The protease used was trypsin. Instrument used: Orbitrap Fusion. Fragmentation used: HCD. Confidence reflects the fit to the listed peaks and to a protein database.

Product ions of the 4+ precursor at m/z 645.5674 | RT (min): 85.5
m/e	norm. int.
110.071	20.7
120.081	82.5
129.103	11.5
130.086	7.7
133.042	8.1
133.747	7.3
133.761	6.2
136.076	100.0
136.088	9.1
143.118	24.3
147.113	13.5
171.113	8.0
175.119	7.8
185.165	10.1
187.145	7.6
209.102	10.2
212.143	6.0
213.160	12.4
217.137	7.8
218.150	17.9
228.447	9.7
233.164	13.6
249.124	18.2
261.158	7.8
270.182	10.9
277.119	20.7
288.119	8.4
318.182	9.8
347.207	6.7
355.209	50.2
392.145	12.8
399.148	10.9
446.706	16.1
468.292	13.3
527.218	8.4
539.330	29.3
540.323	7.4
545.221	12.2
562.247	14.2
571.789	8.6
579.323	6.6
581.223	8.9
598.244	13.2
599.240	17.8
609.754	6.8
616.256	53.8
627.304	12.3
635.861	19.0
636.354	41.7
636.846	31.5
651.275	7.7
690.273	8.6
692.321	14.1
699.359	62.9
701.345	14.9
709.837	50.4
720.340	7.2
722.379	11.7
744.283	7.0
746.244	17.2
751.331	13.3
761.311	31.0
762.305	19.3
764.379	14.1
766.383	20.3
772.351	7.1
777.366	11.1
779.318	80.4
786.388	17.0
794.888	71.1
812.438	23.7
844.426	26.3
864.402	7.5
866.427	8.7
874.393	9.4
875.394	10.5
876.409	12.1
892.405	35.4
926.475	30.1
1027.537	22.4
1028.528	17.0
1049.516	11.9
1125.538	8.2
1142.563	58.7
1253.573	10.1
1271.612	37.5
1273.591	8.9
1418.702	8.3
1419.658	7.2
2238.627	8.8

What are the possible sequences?
QEASEAYLVGLFEDTNLC[Carbamidomethyl]AIHAK, almost certain, 99%

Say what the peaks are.
110.071: H immonium
120.081: F immonium
129.103: y1-H2O
130.086: y1-NH3
133.042: C(cam) immonium
136.076: Y immonium
143.118: int. GL-CO
147.113: y1
171.113: int. GL
185.165: int. LV-CO
209.102: int. HA
213.160: int. LV
218.150: y2
233.164: int. LF-CO
249.124: int. FE-CO
261.158: int. LF
270.182: int. LVG
277.119: int. FE
288.119: int. EAS
318.182: int. GLF
355.209: y3
392.145: int. FED
399.148: b4-NH3
468.292: y4
539.330: y5
545.221: b5
571.789: y10(2+)
598.244: b6-H2O
616.256: b6
627.304: y11-H2O(2+)
699.359: y6
709.837: y12(2+)
751.331: a7
761.311: b7-H2O
766.383: y13(2+)
779.318: b7
786.388: y14-NH3(2+)
794.888: y14(2+)
812.438: y7
844.426: y15(2+)
874.393: b8-H2O
875.394: b8-H2O isotope
892.405: b8
1027.537: y9
1125.538: y10-NH3
1142.563: y10
1271.612: y11

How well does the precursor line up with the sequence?
Referenced to the computed m/z of 645.5666, the error is +1.2 ppm.

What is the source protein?
Histone H3.3 (H3-3b, P84245), residues 94 to 116; the same sequence is also encoded elsewhere (other genes: 5).

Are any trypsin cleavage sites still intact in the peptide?
None.